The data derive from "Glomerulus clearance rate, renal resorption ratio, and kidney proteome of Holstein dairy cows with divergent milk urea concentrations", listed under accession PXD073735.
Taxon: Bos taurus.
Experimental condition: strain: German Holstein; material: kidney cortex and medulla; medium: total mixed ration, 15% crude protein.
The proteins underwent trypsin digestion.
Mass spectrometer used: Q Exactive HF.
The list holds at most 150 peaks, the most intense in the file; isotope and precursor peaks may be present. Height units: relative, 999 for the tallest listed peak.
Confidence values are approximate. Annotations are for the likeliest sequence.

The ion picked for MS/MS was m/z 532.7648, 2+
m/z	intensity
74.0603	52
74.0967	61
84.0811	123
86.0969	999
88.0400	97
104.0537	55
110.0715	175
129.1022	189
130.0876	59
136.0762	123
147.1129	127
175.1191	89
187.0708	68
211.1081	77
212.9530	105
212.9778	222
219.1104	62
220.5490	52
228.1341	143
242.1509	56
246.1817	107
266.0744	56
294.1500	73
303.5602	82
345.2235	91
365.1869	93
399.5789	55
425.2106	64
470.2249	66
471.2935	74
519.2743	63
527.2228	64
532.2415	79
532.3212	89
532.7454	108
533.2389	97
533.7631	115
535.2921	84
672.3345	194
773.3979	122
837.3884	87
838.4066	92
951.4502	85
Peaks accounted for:
147.1129 y1 +K
294.1500 y2 +M[Oxidation]
365.1869 y3 +A
535.2921 y5 +GL
837.3884 y8 +GNM
951.4502 y9 +N
228.1341 b2 +IN
129.1022 y1-H2O
130.0876 y1-NH3
471.2935 y5-CH4SO
773.3979 y8-CH4SO
211.1081 b2-NH3
242.1509 int. GLA
84.0811 imm. K-NH3
86.0969 imm. L/I
104.0537 imm. M
Candidates, best first:
  INGNMGLAM[Oxidation]K, probability 0.99
Mods: oxidation on M9
Theoretical neutral mass: 1063.5154 Da
Matched intensity: 49%
Backbone bonds with an ion: 6 of 9
From protein: Sterol carrier protein 2 (SCP2, P07857)
Protein positions: 521-530
Organism: Bos taurus
Precursor neutral mass: 1063.515 Da
Stretches of unproven order: G3-M5, G6-L7